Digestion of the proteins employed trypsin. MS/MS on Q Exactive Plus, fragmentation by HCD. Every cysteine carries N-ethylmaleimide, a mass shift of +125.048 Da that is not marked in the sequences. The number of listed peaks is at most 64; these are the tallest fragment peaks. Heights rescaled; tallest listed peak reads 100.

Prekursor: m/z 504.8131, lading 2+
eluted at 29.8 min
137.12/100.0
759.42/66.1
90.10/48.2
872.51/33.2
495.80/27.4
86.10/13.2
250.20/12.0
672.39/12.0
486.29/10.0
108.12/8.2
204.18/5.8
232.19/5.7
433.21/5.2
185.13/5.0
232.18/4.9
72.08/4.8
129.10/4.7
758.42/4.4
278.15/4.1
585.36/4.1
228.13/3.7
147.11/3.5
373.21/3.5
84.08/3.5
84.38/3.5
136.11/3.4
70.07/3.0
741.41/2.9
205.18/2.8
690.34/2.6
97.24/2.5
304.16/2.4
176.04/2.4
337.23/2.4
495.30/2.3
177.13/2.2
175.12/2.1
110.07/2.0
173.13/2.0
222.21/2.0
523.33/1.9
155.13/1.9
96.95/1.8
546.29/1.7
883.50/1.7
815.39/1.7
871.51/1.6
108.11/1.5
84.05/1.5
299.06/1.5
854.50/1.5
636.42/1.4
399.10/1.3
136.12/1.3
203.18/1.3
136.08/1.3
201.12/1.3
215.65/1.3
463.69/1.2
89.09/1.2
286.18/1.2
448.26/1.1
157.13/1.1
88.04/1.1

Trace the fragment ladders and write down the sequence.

Precursor m/z 504.8131, charge 2+, neutral mass 1007.612 Da.

From the C-terminus, the y series, with water plus one proton (19.018) as its origin:
y1 185.13: +166.11 = R(+10.01)
y2 286.18: +101.05 = T
y3 373.21: +87.03 = S
y4 486.29: +113.08 = L/I
y5 585.36: +99.07 = V
y6 672.39: +87.03 = S
y7 759.42: +87.03 = S
y8 872.51: +113.09 = L/I
Spacing between the final y ion and MH+: 136.11 = K(+8.01)

Series: b; read from: N-terminus; start: a proton (1.007):
b ion 250.20: +249.19 = an unassigned stretch
b ion 337.23: +87.03 = S
b ion 523.33: +186.10 = a gap (could be S + V, in either order)
b ion 636.42: +113.09 = L/I
From the last b ion to the whole peptide (MH+, less water): 354.19 = an unassigned stretch

Sequence matched: K(+8)LSSVISTR(+10) (theoretical mass 1007.609 Da). Note that the steps do not separate L from I.

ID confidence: very strong, 99%
Peak assignments:
imm. V: 72.08
imm. L/I: 86.10
int LS-CO: 173.13
y1: 185.13
int LS: 201.12
a2: 222.21
b2-H2O: 232.19
b2: 250.20
y2: 286.18
b3: 337.23
y3: 373.21
y4: 486.29
precursor-H2O++: 495.80
b5: 523.33
y5: 585.36
b6: 636.42
y6: 672.39
y7-H2O: 741.41
y7: 759.42
y8-H2O: 854.50
y8: 872.51